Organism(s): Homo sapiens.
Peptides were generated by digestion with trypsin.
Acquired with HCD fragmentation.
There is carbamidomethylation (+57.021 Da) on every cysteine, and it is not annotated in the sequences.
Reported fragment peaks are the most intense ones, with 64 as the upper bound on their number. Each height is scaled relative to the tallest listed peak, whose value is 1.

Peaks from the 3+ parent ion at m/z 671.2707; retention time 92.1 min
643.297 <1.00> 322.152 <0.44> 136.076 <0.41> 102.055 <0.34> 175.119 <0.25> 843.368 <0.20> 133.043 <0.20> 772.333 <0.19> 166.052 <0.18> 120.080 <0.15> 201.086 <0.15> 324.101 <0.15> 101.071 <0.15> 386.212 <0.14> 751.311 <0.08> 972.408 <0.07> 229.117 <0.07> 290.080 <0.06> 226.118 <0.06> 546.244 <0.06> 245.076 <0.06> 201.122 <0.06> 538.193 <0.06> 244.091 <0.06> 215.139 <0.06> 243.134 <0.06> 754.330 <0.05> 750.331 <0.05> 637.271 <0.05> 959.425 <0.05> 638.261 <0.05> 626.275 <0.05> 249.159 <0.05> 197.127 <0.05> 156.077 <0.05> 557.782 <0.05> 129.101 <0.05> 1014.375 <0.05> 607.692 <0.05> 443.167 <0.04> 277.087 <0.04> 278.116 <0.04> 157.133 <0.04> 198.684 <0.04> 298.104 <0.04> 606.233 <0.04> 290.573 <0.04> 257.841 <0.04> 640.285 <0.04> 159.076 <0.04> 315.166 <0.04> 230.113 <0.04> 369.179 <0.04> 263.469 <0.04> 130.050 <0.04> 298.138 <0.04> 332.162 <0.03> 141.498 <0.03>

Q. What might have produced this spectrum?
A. YCVDVNECEAEPCGPGR (confidence 99%)

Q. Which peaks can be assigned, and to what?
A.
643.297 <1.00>[y6+] 322.152 <0.44>[y6++] 136.076 <0.41>[Y immonium] 102.055 <0.34>[E immonium] 175.119 <0.25>[y1+] 843.368 <0.20>[y8+] 133.043 <0.20>[C(cam) immonium] 772.333 <0.19>[y7+] 166.052 <0.18>[?] 120.080 <0.15>[?] 201.086 <0.15>[internal EA] 324.101 <0.15>[b2+] 101.071 <0.15>[?] 386.212 <0.14>[y4+] 751.311 <0.08>[b6+] 972.408 <0.07>[y9+] 229.117 <0.07>[?] 290.080 <0.06>[internal EC] 226.118 <0.06>[?] 546.244 <0.06>[y5+] 245.076 <0.06>[?] 201.122 <0.06>[?] 538.193 <0.06>[b4+] 244.091 <0.06>[internal NE] 215.139 <0.06>[?] 243.134 <0.06>[?] 754.330 <0.05>[y7-H2O+] 750.331 <0.05>[?] 637.271 <0.05>[b5+] 959.425 <0.05>[?] 638.261 <0.05>[?] 626.275 <0.05>[y6-NH3+] 249.159 <0.05>[?] 197.127 <0.05>[?] 156.077 <0.05>[?] 557.782 <0.05>[?] 129.101 <0.05>[?] 1014.375 <0.05>[?] 607.692 <0.05>[?] 443.167 <0.04>[?] 277.087 <0.04>[?] 278.116 <0.04>[?] 157.133 <0.04>[?] 198.684 <0.04>[?] 298.104 <0.04>[?] 606.233 <0.04>[?] 290.573 <0.04>[?] 257.841 <0.04>[?] 640.285 <0.04>[?] 159.076 <0.04>[?] 315.166 <0.04>[?] 230.113 <0.04>[?] 369.179 <0.04>[?] 263.469 <0.04>[?] 130.050 <0.04>[?] 298.138 <0.04>[internal AEP] 332.162 <0.03>[?] 141.498 <0.03>[?]